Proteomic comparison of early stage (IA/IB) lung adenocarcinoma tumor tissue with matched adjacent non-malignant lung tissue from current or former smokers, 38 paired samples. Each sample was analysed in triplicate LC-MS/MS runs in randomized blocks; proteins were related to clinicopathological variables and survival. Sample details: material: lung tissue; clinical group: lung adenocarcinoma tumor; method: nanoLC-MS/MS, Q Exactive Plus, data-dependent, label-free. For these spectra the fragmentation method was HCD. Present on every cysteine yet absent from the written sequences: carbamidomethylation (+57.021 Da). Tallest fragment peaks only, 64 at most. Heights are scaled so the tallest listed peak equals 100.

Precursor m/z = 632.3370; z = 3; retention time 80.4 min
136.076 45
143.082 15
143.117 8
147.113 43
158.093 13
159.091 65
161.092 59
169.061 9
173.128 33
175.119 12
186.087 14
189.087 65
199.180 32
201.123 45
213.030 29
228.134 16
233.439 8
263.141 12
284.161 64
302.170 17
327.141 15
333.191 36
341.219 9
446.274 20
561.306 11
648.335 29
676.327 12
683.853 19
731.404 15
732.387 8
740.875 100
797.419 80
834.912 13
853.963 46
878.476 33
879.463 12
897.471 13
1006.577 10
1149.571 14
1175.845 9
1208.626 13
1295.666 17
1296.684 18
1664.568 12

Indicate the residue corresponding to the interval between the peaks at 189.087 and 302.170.
Gap 113.083: leucine or isoleucine (L/I), residue mass 113.084.

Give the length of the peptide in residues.
Number of residues: 17.

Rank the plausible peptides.
TSLLNASSDKFVADLWK, 0.99

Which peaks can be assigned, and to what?
y1: 147.113
int. NA-CO: 158.093
imm. W: 159.091
a2: 161.092
int. SL-CO: 173.128
int. NA: 186.087
b2: 189.087
int. SL: 201.123
int. LN: 228.134
b3-H2O: 284.161
b3: 302.170
y2: 333.191
int. LLN: 341.219
y3: 446.274
y4: 561.306
y11++: 648.335
y12++: 683.853
y6: 731.404
y13++: 740.875
y14++: 797.419
y15++: 853.963
y7: 878.476
y16++: 897.471
y8: 1006.577
y10: 1208.626
y11: 1295.666

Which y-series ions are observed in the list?
y1, y2, y3, y4, y6, y7, y8, y10, y11, y12, y13, y14, y15 and y16.

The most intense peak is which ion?
Ion y13++ is the peak at m/z 740.875: the last 13 residues (NASSDKFVADLWK), charge 2+.

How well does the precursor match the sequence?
+2.9 ppm, based on a calculated m/z of 632.3352.